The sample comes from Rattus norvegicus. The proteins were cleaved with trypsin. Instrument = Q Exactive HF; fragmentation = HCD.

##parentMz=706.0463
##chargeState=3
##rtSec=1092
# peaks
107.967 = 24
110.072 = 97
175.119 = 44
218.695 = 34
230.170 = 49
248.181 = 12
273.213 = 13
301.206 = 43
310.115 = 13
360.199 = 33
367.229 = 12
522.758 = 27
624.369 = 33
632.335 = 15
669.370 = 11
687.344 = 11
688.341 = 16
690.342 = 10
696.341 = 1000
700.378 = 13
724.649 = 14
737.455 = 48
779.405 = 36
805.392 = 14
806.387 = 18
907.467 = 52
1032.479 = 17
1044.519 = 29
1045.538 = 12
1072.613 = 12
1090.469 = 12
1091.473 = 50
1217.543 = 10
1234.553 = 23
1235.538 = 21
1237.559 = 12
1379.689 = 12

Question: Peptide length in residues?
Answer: 16 residues in total.

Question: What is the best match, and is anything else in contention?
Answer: (tmt)-HTGVIPTHHQFITNER - secure

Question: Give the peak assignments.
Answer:
- y1, 175.12
- y5, 632.34
- y6, 779.41
- y7, 907.47
- y8, 1044.52
- y8++, 522.76
- y11, 1379.69
- y11++, 690.34
- b1, 367.23
- b4, 624.37
- b5, 737.46
- b8, 1072.61
- b10++, 669.37
- parent-NH3+++, 700.38
- imm H, 110.07
- whole tag, 230.17

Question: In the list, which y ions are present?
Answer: y1, y5, y6, y7, y8 and y11.

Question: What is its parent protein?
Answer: Sorbin and SH3 domain containing 1 (Sorbs1, A0ABK0LDC1), residues 1079 to 1094.

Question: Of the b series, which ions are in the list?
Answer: b1, b4, b5, b8 and b10.